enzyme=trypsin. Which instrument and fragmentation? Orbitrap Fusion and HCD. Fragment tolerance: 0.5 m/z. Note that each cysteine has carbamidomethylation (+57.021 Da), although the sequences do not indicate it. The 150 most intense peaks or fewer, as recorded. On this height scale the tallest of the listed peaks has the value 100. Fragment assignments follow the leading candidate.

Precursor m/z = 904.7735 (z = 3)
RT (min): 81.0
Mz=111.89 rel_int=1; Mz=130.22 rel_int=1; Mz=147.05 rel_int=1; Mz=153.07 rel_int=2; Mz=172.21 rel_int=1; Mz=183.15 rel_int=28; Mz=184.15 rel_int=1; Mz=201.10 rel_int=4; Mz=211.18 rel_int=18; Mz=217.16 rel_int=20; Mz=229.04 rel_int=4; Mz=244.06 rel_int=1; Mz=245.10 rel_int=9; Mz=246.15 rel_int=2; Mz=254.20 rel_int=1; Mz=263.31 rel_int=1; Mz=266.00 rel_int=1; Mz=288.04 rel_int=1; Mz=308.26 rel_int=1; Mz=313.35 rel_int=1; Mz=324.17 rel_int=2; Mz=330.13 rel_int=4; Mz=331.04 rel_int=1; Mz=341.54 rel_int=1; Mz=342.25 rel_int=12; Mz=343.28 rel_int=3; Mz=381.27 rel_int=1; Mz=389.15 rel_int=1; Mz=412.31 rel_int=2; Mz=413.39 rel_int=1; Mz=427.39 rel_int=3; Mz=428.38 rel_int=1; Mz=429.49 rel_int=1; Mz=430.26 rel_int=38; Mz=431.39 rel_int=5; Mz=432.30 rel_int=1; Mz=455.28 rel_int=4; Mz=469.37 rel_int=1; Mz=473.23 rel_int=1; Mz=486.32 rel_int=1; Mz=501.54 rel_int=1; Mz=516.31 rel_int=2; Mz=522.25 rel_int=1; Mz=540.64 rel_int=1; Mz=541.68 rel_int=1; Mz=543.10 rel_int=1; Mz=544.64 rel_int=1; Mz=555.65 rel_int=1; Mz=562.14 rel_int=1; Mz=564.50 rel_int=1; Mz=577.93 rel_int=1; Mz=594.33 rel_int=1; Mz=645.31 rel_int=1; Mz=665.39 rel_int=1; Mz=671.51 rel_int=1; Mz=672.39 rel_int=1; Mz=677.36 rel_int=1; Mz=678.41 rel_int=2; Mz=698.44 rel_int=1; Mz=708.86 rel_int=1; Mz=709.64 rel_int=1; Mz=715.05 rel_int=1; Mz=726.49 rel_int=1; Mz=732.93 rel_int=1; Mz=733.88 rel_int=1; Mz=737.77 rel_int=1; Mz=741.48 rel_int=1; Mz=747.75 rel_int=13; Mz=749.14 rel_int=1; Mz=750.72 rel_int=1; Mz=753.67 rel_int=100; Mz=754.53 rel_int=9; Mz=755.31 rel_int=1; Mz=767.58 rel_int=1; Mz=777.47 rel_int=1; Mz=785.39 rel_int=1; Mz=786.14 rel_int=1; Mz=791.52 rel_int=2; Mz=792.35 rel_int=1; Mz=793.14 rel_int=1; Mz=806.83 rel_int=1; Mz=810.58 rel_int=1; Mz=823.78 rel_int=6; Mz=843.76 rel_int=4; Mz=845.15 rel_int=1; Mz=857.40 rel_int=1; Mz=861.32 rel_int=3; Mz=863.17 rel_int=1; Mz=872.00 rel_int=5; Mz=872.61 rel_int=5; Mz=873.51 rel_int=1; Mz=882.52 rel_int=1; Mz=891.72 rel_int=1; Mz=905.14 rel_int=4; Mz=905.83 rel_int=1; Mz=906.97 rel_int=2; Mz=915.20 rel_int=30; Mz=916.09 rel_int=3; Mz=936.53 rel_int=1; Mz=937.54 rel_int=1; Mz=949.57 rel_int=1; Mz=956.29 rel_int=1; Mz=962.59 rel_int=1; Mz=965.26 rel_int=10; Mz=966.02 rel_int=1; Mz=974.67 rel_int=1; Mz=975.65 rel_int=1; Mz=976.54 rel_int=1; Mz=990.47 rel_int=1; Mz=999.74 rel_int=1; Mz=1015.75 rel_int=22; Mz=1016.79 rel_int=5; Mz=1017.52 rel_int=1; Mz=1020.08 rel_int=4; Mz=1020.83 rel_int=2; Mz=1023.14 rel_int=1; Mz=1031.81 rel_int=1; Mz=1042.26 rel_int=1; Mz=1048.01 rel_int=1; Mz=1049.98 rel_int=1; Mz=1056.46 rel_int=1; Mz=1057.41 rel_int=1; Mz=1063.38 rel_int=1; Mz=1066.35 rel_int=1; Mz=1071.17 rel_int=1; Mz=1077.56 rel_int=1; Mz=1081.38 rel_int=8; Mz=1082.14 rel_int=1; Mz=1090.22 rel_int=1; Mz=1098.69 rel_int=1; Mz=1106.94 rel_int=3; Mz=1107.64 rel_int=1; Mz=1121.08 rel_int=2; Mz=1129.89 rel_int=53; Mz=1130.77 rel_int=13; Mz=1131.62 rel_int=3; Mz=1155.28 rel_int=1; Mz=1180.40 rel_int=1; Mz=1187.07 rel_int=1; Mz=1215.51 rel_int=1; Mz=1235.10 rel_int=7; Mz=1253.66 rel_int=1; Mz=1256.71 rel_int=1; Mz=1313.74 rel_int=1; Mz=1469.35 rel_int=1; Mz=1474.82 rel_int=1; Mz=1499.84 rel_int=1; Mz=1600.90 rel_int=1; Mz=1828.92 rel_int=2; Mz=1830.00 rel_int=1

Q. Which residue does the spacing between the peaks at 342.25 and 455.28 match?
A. Gap 113.03: leucine or isoleucine (L/I), residue mass 113.08.

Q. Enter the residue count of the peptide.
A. 26 residues.

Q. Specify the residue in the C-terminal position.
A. Lysine (K)

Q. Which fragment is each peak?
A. 430.26 is y4, 843.76 is y16 2+, 872.00 is y17 2+ +G, 965.26 is y19 2+ +GE, 1015.75 is y20 2+ +T, 1081.38 is y21 2+ +M, 1129.89 is y22 2+ +P, 753.67 is y22 3+, 823.78 is y24 3+ +PI, 861.32 is y25 3+ +I, 245.10 is b2 +MI, 342.25 is b3 +P, 455.28 is b4 +I, 229.04 is y2-NH3, 324.17 is b3-H2O, 217.16 is a2, 427.39 is a4, 747.75 is b15-H2O 2+ or y22-H2O 3+, 431.39 is y4 isotope

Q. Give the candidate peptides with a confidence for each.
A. MIPIPMTGEGPDMAAVEREAADPSVK [99%]

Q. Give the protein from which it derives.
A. Aminotransferase class I/II-fold pyridoxal phosphate-dependent enzyme (KEC54_03685, A0AAX3WJD6), residues 154 to 179.

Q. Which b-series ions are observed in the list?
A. b2, b3 and b4.

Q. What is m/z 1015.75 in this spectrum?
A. That peak, m/z 1015.75, is y20 2+: the last 20 residues (TGEGPDMAAVEREAADPSVK), charge 2+.

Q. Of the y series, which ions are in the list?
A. y4, y16, y17, y19, y20, y21, y22, y24 and y25.